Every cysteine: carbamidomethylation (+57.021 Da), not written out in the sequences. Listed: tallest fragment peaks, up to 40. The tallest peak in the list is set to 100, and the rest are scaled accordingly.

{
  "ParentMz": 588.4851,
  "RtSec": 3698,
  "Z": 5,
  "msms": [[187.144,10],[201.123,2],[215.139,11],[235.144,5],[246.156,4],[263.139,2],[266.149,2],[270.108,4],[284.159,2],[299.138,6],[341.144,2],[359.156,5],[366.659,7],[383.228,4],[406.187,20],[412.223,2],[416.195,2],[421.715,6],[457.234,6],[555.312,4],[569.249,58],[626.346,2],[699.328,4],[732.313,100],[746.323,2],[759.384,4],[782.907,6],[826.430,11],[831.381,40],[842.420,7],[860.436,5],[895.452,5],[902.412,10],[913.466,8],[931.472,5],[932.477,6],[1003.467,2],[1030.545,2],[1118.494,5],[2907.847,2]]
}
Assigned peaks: 246.156 -> y2 | 406.187 -> y3 | 569.249 -> y4 | 732.313 -> y5 | 366.659 -> y5 2+ | 831.381 -> y6 | 416.195 -> y6 2+ | 902.412 -> y7 | 1003.467 -> y8 | 1118.494 -> y9 | 201.123 -> SL internal | 235.144 -> VY-CO internal | 263.139 -> VY internal | 359.156 -> TAAD internal
Suggested sequence: [Acetyl]-DTSKNQFSLKLSSVTAADTAVYYCAR
Match confidence: 90%
Other possibilities: nothing close
Mods: acetylation on the N-terminus | Precursor mass error: -9.8 ppm | Cleavages seen: 8 of 25 | Neutral mass: 2937.389 Da

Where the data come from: Derived from Homo sapiens. The fragmentation method was HCD.